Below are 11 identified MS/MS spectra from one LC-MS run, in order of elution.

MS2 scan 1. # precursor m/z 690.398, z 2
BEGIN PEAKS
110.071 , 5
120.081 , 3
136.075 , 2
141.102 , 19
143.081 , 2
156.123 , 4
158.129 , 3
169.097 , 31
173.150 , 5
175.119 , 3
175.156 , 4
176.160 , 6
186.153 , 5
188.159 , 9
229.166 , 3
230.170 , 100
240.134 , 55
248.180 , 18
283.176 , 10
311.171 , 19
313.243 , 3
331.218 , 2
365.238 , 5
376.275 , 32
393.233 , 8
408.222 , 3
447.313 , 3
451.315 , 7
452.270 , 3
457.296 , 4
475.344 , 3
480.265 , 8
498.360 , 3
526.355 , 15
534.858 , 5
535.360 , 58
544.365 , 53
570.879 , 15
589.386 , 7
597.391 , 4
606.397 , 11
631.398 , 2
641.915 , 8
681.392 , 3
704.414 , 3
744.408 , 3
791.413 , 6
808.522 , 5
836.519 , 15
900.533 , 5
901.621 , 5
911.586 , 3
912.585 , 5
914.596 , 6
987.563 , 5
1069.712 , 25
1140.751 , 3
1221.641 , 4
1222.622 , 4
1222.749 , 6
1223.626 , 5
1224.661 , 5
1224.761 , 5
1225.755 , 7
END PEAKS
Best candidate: [+229.1629]-YSPVDNVK[+229.1629]
Assignment confidence: fairly high, 85%
Protein: Junction plakoglobin a (JUP, I3KRC8)
Protein's organism: Oreochromis niloticus
Fragment assignments:
mz,ion
376.275,y1
475.344,y2
589.386,y3
704.414,y4
900.533,y6
987.563,y7
393.233,b1
480.265,b2
791.413,b5
365.238,a1
452.270,a2
681.392,p-H2O++
136.075,imm. Y
230.170,intact tag

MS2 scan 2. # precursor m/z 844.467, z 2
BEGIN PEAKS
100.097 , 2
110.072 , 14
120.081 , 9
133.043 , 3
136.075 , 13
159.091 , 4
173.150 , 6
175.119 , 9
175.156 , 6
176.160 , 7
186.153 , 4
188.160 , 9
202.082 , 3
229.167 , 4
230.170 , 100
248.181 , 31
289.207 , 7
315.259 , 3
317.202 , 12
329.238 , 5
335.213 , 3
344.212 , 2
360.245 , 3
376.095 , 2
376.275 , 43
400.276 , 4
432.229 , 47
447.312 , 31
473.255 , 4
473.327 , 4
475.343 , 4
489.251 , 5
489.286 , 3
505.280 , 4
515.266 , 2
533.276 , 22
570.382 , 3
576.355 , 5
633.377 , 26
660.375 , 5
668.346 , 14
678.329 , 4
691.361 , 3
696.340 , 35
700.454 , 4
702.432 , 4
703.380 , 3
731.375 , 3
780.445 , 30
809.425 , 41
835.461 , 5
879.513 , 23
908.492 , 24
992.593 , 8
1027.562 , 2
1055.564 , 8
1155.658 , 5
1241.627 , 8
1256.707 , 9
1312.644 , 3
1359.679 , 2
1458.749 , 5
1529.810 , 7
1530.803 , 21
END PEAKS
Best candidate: [+229.1629]-SDTYIVFGEAK[+229.1629]
Assignment confidence: high, 99%
Protein: Nascent polypeptide-associated complex subunit alpha (naca, Q8AWF2)
Protein's organism: Oreochromis niloticus
Fragment assignments:
mz,ion
376.275,y1
447.312,y2
576.355,y3
633.377,y4
780.445,y5
879.513,y6
992.593,y7
1155.658,y8
1256.707,y9
317.202,b1
432.229,b2
533.276,b3
696.340,b4
809.425,b5
908.492,b6
1055.564,b7
1241.627,b9
515.266,b3-H2O
678.329,b4-H2O
289.207,a1
505.280,a3
668.346,a4
1027.562,a7
835.461,p-H2O++
120.081,imm. F
136.075,imm. Y
230.170,intact tag

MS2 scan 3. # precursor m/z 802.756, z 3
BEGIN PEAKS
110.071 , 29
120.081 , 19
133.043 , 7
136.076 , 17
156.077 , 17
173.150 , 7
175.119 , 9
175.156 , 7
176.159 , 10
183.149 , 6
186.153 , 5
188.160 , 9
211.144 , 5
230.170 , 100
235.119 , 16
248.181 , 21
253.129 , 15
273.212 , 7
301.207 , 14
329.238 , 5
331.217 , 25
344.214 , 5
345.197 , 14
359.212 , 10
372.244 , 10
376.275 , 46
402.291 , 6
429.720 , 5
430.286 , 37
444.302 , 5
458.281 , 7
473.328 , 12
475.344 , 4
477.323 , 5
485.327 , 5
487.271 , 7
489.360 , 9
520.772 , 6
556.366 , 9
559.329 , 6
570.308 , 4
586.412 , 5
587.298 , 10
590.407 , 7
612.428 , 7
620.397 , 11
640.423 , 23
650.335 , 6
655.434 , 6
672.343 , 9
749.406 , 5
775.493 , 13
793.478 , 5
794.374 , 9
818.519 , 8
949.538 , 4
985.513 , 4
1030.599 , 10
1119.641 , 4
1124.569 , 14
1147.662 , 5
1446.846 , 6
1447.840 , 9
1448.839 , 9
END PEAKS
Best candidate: [+229.1629]-EQYVC[+57.0215]FYRPDEVTLK[+229.1629] selected as M+1
Assignment confidence: high, 99%
Protein: Deoxyribonuclease 1 like 4, tandem duplicate 2 (LOC109194281, A0A669F422)
Protein's organism: Oreochromis niloticus
Fragment assignments:
mz,ion
376.275,y1
489.360,y2
590.407,y3
818.519,y5
1030.599,y7
359.212,b1
487.271,b2
650.335,b3
749.406,b4
794.374,b10++
331.217,a1
120.081,imm. F
133.043,imm. C(cam)
136.076,imm. Y
230.170,intact tag

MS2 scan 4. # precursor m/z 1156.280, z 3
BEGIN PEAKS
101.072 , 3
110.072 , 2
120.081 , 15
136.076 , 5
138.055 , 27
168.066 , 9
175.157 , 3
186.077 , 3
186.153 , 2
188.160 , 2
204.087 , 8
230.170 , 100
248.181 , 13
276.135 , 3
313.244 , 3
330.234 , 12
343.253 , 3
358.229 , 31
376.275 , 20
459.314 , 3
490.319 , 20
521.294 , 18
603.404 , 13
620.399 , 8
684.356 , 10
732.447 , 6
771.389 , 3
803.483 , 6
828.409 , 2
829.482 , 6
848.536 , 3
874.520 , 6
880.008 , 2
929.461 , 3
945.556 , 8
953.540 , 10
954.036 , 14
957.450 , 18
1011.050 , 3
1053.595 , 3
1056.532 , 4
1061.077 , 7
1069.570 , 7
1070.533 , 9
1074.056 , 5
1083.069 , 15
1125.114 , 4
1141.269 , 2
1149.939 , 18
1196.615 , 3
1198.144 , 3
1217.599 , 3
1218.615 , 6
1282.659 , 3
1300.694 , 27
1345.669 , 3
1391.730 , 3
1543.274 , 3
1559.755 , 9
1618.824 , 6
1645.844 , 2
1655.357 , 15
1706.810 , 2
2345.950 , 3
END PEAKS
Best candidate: [+229.1629]-QYYSGEIFQVDFTK[+229.1629]PEEAAAEINK[+229.1629] selected as M+2
Assignment confidence: high, 99%
Protein: Alpha-1-antitrypsin homolog (LOC100706723, I3IY14)
Protein's organism: Oreochromis niloticus
Fragment assignments:
mz,ion
376.275,y1
490.319,y2
603.404,y3
732.447,y4
803.483,y5
874.520,y6
945.556,y7
1300.694,y10
829.482,y11++
880.008,y12++
953.540,y13++
1011.050,y14++
1198.144,y17++
358.229,b1
521.294,b2
684.356,b3
771.389,b4
828.409,b5
957.450,b6
1070.533,b7
1217.599,b8
1345.669,b9
1559.755,b11
1706.810,b12
1083.069,b14++
1074.056,b14-H2O++
330.234,a1
929.461,a6
1149.939,p-NH3+++
276.135,FQ internal
459.314,TK[+229.1629] internal
101.072,imm. Q
120.081,imm. F
136.076,imm. Y
230.170,intact tag
954.036,y13++ isotope

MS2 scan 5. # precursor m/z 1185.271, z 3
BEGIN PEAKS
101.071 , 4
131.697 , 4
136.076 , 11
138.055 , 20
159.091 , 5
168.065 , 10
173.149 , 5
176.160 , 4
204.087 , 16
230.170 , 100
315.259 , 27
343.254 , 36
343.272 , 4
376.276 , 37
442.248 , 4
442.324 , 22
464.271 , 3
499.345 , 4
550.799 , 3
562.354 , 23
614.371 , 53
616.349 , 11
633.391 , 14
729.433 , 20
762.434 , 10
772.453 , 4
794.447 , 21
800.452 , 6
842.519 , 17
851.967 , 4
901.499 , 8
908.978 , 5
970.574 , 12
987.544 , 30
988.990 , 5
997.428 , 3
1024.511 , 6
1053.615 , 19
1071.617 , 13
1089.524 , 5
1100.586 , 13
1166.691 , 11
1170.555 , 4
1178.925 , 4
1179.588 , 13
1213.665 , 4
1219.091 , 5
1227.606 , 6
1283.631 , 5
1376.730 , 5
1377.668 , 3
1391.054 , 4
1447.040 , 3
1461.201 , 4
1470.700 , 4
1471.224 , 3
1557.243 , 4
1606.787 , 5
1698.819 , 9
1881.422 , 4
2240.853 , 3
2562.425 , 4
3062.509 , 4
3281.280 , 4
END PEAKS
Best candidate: [+229.1629]-IVGDWTQALYEAC[+57.0215]GGDK[+229.1629]NEPQEAWK[+229.1629] selected as M+1
Assignment confidence: high, 99%
Fragment assignments:
mz,ion
376.276,y1
562.354,y2
633.391,y3
762.434,y4
987.544,y6
794.447,y9++
851.967,y10++
908.978,y12++
988.990,y13++
1024.511,y14++
1170.555,y16++
343.254,b1
442.324,b2
499.345,b3
614.371,b4
800.452,b5
901.499,b6
1100.586,b8
1213.665,b9
1376.730,b10
1219.091,b18++
1283.631,b19++
1461.201,y21-H2O++
315.259,a1
772.453,a5
1178.925,p-H2O+++
101.071,imm. Q
136.076,imm. Y
159.091,imm. W
230.170,intact tag

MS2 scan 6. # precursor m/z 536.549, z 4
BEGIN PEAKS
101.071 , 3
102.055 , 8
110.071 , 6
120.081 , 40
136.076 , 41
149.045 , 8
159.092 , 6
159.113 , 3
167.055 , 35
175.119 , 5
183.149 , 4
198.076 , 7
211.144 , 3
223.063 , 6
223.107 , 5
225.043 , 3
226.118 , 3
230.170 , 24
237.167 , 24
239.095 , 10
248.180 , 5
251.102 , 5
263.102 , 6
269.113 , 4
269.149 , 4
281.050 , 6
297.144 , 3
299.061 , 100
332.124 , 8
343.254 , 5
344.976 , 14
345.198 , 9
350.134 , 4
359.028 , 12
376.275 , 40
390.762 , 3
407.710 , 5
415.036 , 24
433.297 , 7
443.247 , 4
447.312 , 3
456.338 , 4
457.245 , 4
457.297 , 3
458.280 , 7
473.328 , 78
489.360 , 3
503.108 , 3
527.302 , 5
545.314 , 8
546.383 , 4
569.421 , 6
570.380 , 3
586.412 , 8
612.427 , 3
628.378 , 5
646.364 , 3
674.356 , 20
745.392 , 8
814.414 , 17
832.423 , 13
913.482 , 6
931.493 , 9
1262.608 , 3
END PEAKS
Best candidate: [+229.1629]-DISEASVFDSYILPK[+229.1629] selected as M+1
Assignment confidence: high, 99%
Protein: 40S ribosomal protein S26 (RPS26, I3KSA7)
Protein's organism: Oreochromis niloticus
Fragment assignments:
mz,ion
376.275,y1
473.328,y2
237.167,y2++
586.412,y3
345.198,b1
458.280,b2
545.314,b3
674.356,b4
745.392,b5
832.423,b6
931.493,b7
527.302,b3-H2O
814.414,b6-H2O
913.482,b7-H2O
1262.608,b10-H2O
646.364,a4
183.149,LP-CO internal
211.144,LP internal
223.107,SY-CO internal
251.102,SY internal
263.102,FD internal
332.124,FDS-H2O internal
350.134,FDS internal
102.055,imm. E
120.081,imm. F
136.076,imm. Y
230.170,intact tag

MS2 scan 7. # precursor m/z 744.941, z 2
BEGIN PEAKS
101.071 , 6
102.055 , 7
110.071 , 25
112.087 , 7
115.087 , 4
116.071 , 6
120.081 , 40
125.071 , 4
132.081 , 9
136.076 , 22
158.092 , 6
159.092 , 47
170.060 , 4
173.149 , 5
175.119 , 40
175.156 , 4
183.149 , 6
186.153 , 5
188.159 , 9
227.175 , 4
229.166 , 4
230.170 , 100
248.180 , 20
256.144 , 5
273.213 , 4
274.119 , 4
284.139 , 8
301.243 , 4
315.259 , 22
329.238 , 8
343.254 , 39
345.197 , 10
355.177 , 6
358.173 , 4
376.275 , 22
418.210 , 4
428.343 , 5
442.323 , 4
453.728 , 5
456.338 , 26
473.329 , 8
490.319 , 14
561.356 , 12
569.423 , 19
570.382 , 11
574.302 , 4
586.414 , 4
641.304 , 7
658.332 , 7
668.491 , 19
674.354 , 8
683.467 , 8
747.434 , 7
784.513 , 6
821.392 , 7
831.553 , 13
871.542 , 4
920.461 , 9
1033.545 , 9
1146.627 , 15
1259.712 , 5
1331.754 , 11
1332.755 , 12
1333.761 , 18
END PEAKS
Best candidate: [+229.1629]-LLIVYPWAQ[+0.9840]R
Assignment confidence: high, 98%
Protein: Hemoglobin subunit epsilon 1 (HBE1, A0A669B8U4)
Protein's organism: Oreochromis niloticus
Fragment assignments:
mz,ion
175.119,y1
658.332,y5
821.392,y6
920.461,y7
1033.545,y8
1146.627,y9
343.254,b1
456.338,b2
569.423,b3
668.491,b4
831.553,b5
158.092,y1-NH3
358.173,y3-NH3
641.304,y5-NH3
315.259,a1
428.343,a2
355.177,PWA internal
112.087,imm. R-NH3
136.076,imm. Y
159.092,imm. W
230.170,intact tag

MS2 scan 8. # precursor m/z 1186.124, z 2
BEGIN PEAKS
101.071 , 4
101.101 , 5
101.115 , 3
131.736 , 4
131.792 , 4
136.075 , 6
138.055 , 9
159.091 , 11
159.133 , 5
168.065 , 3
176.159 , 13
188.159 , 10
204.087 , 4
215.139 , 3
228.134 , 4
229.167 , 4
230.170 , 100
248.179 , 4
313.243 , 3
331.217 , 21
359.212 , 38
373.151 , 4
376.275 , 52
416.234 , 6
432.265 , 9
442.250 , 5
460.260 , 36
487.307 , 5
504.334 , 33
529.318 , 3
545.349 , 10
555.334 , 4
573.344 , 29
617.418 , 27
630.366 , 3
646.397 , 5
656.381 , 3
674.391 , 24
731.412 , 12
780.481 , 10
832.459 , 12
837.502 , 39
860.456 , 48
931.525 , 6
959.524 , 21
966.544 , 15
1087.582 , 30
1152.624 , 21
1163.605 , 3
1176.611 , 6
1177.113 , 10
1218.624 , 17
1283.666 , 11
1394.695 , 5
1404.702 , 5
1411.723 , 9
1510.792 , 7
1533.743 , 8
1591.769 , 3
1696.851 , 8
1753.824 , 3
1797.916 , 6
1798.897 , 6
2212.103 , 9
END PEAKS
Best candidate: [+229.1629]-ETLTGEVQMWEGYLQK[+229.1629] selected as M+1
Assignment confidence: high, 99%
Fragment assignments:
mz,ion
376.275,y1
504.334,y2
617.418,y3
780.481,y4
837.502,y5
966.544,y6
1152.624,y7
1283.666,y8
1411.723,y9
1510.792,y10
1696.851,y12
1797.916,y13
359.212,b1
460.260,b2
573.344,b3
674.391,b4
731.412,b5
860.456,b6
959.524,b7
1087.582,b8
1218.624,b9
1404.702,b10
1533.743,b11
1753.824,b13
487.307,y2-NH3
1394.695,y9-NH3
442.250,b2-H2O
555.334,b3-H2O
656.381,b4-H2O
331.217,a1
432.265,a2
545.349,a3
646.397,a4
832.459,a6
931.525,a7
1176.611,p-H2O++
1177.113,p-NH3++
215.139,TL internal
228.134,VQ internal
373.151,WEG internal
101.071,imm. Q
136.075,imm. Y
159.091,imm. W
230.170,intact tag

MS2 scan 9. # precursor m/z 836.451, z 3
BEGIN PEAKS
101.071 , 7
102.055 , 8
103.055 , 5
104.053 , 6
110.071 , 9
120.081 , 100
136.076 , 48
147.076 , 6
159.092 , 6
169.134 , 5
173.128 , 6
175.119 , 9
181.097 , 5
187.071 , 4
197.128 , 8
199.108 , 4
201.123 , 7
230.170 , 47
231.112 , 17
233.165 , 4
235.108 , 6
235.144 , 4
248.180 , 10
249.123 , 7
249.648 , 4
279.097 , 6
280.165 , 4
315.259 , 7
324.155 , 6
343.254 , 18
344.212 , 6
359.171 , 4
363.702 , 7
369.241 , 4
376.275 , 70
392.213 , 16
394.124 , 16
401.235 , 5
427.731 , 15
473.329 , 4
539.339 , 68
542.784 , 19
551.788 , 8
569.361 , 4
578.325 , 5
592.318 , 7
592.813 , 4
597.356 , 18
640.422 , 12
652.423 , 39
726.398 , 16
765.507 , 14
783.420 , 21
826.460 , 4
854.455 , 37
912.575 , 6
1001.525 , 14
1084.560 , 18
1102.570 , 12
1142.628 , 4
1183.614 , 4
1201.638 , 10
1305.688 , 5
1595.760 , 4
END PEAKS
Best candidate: [+229.1629]-NGPVEGAFTVYDDFLLYK[+229.1629] selected as M+1
Assignment confidence: high, 99%
Protein: Cathepsin B (A0A2U8JGA6)
Protein's organism: Oreochromis niloticus
Fragment assignments:
mz,ion
376.275,y1
539.339,y2
652.423,y3
765.507,y4
912.575,y5
1142.628,y7
1305.688,y8
344.212,b1
401.235,b2
597.356,b4
726.398,b5
783.420,b6
854.455,b7
1001.525,b8
1102.570,b9
1201.638,b10
1084.560,b9-H2O
569.361,a4
826.460,a7
169.134,PV-CO internal
173.128,TV-CO internal
187.071,EG internal
197.128,PV internal
201.123,TV internal
231.112,FT-H2O internal
249.123,FT internal
279.097,YD internal
394.124,YDD internal
102.055,imm. E
120.081,imm. F
136.076,imm. Y
230.170,intact tag

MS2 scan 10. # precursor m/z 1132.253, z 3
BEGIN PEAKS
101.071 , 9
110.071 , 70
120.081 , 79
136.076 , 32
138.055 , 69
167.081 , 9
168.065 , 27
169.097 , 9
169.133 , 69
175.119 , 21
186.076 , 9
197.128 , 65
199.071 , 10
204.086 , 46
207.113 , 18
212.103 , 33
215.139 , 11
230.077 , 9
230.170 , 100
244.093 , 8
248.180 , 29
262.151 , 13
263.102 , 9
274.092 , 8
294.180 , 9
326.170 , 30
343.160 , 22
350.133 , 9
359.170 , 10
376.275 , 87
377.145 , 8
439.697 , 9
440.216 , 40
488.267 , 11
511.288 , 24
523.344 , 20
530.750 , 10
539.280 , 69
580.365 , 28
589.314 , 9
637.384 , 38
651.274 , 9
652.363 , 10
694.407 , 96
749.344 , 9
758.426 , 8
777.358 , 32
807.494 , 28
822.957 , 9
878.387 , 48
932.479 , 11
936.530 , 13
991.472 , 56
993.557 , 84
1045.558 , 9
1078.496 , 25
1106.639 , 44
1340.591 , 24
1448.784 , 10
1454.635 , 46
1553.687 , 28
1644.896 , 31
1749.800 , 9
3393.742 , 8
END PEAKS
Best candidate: [+229.1629]-GSNTC[+57.0215]ELSFDNVPVPVENVIGEIGGGFK[+229.1629] selected as M+1
Assignment confidence: high, 99%
Protein: Complex I assembly factor ACAD9, mitochondrial (ACAD9, A0A669B701)
Protein's organism: Oreochromis niloticus
Fragment assignments:
mz,ion
376.275,y1
523.344,y2
580.365,y3
637.384,y4
694.407,y5
807.494,y6
936.530,y7
993.557,y8
1106.639,y9
1448.784,y12
1644.896,y14
822.957,y14++
488.267,b3
589.314,b4
749.344,b5
878.387,b6
991.472,b7
1078.496,b8
1340.591,b10
1454.635,b11
1553.687,b12
1749.800,b14
3393.742,p
169.133,VP-CO internal
197.128,VP internal
230.077,DN internal
244.093,EN internal
263.102,FD internal
294.180,PVP internal
326.170,PVE internal
343.160,VEN internal
350.133,SFD internal
377.145,FDN internal
440.216,PVEN internal
539.280,PVENV internal
652.363,PVENVI internal
120.081,imm. F
230.170,intact tag

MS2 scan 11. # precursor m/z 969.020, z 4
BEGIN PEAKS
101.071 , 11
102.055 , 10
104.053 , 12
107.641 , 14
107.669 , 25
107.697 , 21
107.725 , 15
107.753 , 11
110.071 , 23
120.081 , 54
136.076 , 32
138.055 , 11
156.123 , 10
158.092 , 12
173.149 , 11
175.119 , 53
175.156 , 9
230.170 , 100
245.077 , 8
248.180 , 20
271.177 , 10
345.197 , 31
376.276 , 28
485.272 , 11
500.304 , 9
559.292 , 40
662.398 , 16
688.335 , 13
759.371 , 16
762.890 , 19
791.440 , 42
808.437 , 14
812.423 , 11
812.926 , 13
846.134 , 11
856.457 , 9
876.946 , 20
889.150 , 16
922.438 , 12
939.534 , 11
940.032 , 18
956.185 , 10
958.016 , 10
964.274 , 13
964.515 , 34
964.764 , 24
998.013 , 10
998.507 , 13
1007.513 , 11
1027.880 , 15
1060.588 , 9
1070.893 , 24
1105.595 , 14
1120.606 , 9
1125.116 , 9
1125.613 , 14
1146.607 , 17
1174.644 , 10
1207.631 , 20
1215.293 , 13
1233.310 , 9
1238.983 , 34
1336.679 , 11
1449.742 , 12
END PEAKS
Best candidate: [+229.1629]-DVDEAYMNK[+229.1629]VELEAK[+229.1629]LESLTDEINFLR selected as M+1
Assignment confidence: high, 99%
Protein: Keratin 8 (krt8, I3JRI8)
Protein's organism: Oreochromis niloticus
Fragment assignments:
mz,ion
175.119,y1
662.398,y5
791.440,y6
1007.513,y8
1120.606,y9
1207.631,y10
1336.679,y11
939.534,y14++
1060.588,y16++
1125.116,y17++
1174.644,y18++
345.197,b1
559.292,b3
688.335,b4
759.371,b5
922.438,b6
762.890,b9++
812.423,b10++
876.946,b11++
998.013,b13++
808.437,b15+++
846.134,b16+++
889.150,b17+++
1027.880,b21+++
1070.893,b22+++
1146.607,b24+++
1233.310,b26+++
158.092,y1-NH3
271.177,y2-NH3
964.274,p-H2O++++
964.515,p-NH3++++
245.077,DE internal
102.055,imm. E
104.053,imm. M
120.081,imm. F
136.076,imm. Y
230.170,intact tag
812.926,b10++ isotope
940.032,y14++ isotope
964.764,p-NH3++++ isotope
998.507,b13++ isotope
1125.613,y17++ isotope

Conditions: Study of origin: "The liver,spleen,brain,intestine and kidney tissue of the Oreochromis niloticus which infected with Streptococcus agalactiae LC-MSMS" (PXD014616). Species: Oreochromis niloticus niloticus. Digestion protease: trypsin. Recorded with HCD fragmentation (instrument: Q Exactive).